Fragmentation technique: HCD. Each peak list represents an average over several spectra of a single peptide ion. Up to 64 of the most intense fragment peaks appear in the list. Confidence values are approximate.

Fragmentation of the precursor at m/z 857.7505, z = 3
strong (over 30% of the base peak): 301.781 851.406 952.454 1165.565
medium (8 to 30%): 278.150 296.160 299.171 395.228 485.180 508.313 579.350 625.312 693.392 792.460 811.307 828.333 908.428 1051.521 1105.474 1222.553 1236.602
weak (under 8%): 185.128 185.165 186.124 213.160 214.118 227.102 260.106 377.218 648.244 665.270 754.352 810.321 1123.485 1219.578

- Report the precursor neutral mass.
  2570.230 Da; that is (m/z − 1.00728) times 3.

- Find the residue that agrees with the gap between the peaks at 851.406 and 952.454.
  Difference 101.048, in line with threonine (T) (residue mass 101.048).

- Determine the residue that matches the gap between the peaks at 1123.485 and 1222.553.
  Observed difference: 99.068. Matching residue: valine (V). Residue mass: 99.068.

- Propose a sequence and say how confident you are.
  {"MAGAGNYYPPTVLANVTPEMTAFR": "99%"}

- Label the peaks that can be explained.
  [(185.128, "internal LA"), (185.165, "internal VL-CO"), (186.124, "internal NV-CO"), (213.160, "internal VL"), (214.118, "internal NV"), (227.102, "internal PE"), (260.106, "b3"), (278.150, "internal PPT-H2O"), (296.160, "internal PPT"), (299.171, "internal LAN"), (395.228, "internal PPTV"), (485.180, "b6-NH3"), (508.313, "internal PPTVL"), (579.350, "internal PPTVLA"), (625.312, "y5"), (648.244, "b7-NH3"), (665.270, "b7"), (754.352, "y6"), (810.321, "b8-H2O"), (811.307, "b8-NH3"), (828.333, "b8"), (851.406, "y7"), (952.454, "y8"), (1051.521, "y9"), (1105.474, "b11-H2O"), (1123.485, "b11"), (1165.565, "y10"), (1219.578, "y11-NH3"), (1222.553, "b12"), (1236.602, "y11")]

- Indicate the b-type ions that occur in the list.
  b3, b7, b8, b11 and b12.

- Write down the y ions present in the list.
  y5, y6, y7, y8, y9, y10 and y11.

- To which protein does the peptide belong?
  Succinate semialdehyde dehydrogenase [NAD(P)+] Sad (sad, P76149), residues 340 to 363.

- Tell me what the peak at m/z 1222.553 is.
  The signal at m/z 1222.553 corresponds to b12, namely the first 12 residues (MAGAGNYYPPTV), charge 1+.